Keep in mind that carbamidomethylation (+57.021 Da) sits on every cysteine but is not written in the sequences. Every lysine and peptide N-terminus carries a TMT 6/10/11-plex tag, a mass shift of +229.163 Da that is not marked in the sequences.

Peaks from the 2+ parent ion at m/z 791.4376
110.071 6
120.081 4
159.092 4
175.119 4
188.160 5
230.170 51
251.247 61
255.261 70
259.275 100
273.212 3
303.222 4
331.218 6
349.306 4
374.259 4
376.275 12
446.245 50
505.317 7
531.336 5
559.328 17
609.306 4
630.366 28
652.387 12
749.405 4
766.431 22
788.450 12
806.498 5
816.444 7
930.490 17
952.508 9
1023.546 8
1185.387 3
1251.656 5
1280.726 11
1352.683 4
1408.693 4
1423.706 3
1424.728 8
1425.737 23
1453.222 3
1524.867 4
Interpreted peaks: {"376.275": "y1 +K", "505.317": "y2 +E", "652.387": "y3 +F", "766.431": "y4 +N", "952.508": "y5 +W", "1023.546": "y6 +A", "1251.656": "y8 +DI", "331.218": "b1 +T", "446.245": "b2 +D", "559.328": "b3 +I", "630.366": "b4 +A", "816.444": "b5 +W", "930.490": "b6 +N", "749.405": "y4-17", "303.222": "a1", "531.336": "a3", "788.450": "a5", "120.081": "immonium F", "159.092": "immonium W", "230.170": "whole tag"}
Candidate: TDIAWNFEK, confident
Backbone bonds with an ion: 8 of 8
Measured neutral mass: 1580.861 Da
Residues whose order the peaks leave open: none

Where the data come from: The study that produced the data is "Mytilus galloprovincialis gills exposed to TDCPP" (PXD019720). Organism: Mytilus galloprovincialis. The sample: run type: fraction series; material: gills; mixed conditions: control, solvent control (acetone) and TDCPP 10 µg/L at 7 and 28 days; extract: high pH reversed-phase peptide fraction; fraction: fraction 5. The proteins had been digested by trypsin. Spectrometer: LTQ Orbitrap Elite.